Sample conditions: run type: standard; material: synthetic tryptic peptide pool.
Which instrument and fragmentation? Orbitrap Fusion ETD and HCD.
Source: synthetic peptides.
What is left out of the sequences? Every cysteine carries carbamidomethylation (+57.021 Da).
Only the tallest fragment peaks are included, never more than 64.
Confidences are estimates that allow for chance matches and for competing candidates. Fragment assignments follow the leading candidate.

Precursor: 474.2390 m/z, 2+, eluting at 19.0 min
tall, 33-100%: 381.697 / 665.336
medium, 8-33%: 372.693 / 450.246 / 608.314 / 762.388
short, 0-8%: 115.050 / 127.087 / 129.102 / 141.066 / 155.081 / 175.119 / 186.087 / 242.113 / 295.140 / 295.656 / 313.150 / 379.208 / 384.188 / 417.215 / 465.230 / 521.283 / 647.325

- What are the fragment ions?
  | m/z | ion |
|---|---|
| 115.050 | b2 |
| 127.087 | PG-CO internal |
| 155.081 | PG internal |
| 175.119 | y1 |
| 186.087 | b3 |
| 242.113 | PGS internal |
| 295.656 | y6-H2O 2+ |
| 313.150 | APGS internal |
| 372.693 | y8-H2O 2+ |
| 379.208 | y3 |
| 381.697 | y8 2+ |
| 384.188 | PGSAA internal |
| 417.215 | y9 2+ |
| 450.246 | y4 |
| 465.230 | p-H2O 2+ |
| 521.283 | y5 |
| 608.314 | y6 |
| 647.325 | y7-H2O |
| 665.336 | y7 |
| 762.388 | y8 |

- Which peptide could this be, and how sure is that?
  GGAPGSAAGFR
Confidence in the match: 0.99
Runners-up: nothing close

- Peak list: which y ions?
  y1, y3, y4, y5, y6, y7, y8 and y9.